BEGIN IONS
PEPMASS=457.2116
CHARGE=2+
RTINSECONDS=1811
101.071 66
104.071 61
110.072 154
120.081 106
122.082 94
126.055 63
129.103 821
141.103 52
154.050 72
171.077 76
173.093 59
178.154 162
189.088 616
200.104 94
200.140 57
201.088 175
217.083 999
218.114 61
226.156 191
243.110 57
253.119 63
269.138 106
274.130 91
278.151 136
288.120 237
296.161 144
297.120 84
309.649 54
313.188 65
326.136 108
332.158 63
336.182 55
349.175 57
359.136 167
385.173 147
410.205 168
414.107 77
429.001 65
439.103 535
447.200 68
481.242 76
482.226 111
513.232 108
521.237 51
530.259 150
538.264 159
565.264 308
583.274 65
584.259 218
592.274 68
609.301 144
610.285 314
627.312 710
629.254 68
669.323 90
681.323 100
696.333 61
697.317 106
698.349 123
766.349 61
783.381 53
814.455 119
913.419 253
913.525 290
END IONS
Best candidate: SELHGHSF - 0.95
Modified residues: none | Chemical formula: C40H56N12O13 | Error: -0.4 ppm | Bond coverage: 4 of 7 | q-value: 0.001 | Precursor neutral mass: 912.409 Da | Order taken from the database: S1-E2, G5-H6, S7-F8
Marked peaks: b2 217.083 | a2 189.088 | prec 913.419 | y5 584.259 | H immonium 110.072 | F immonium 120.081 | y4 447.200 | y2 253.119 | y6++ 349.175
Likely also present: SEAPPTNQA, charge 2, m/z 457.71; its peaks: y2 218.114 | b3 288.120 | y3 332.158 | b4 385.173 | b5 482.226 | y5 530.259 | b6 583.274 | y6 627.312 | b7 697.317 | y7 698.349

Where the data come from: Biological source: Homo sapiens. Experimental condition: strain: HCT116; material: colon cancer cells. Enzyme: none (no digestion step). Measurements were performed with Orbitrap Fusion Lumos as the instrument.